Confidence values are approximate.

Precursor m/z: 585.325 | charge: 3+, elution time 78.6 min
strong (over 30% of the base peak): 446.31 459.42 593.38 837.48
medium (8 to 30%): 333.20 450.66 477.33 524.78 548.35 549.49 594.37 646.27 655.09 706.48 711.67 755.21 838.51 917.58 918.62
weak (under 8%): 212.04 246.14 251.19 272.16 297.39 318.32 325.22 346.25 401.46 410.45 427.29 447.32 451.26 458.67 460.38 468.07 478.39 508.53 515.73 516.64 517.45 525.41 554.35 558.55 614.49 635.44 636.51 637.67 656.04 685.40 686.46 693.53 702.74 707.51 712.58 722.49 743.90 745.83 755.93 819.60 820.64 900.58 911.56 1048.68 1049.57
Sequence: HILIASSDPNLFLSAR
Probability: 0.99
Modified residues: none | Matched intensity: 77% | Bonds covered: 12 of 15 | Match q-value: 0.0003 | Observed mass: 1752.953 Da
Assignments: 246.14 = y2+ | 251.19 = b2+ | 333.20 = y3+ | 346.25 = b3-H2O+ | 446.31 = y4+ | 447.32 = y4+ M+1 | 459.42 = y8++ | 477.33 = b4+ | 478.39 = b4+ M+1 | 524.78 = b10++ | 548.35 = b5+ | 549.49 = b5+ M+1 | 593.38 = y5+ | 594.37 = y5+ M+1 | 635.44 = b6+ | 636.51 = b6+ M+1 | 655.09 = b12++ | 706.48 = y6+ | 707.51 = y6+ M+1 | 711.67 = b13++ | 722.49 = b7+ | 755.21 = b14++ | 820.64 = y7+ | 837.48 = b8+ | 838.51 = b8+ M+1 | 900.58 = y8-NH3+ | 917.58 = y8+ | 918.62 = y8+ M+1 | 1048.68 = b10+ | 1049.57 = b10+ M+1

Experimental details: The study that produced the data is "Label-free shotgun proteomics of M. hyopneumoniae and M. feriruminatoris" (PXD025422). The study's record names Mesomycoplasma hyopneumoniae 232 and Mycoplasma feriruminatoris. Recorded for this sample: strain: 232; material: cells; medium: Hayflick medium without glucose with 0.5% sodium pyruvate; time: 48 h growth. The peptides result from digestion with trypsin. Instrument used: LTQ Orbitrap Velos. Fragmentation used: CID. Fragment tolerance: 0.5 m/z.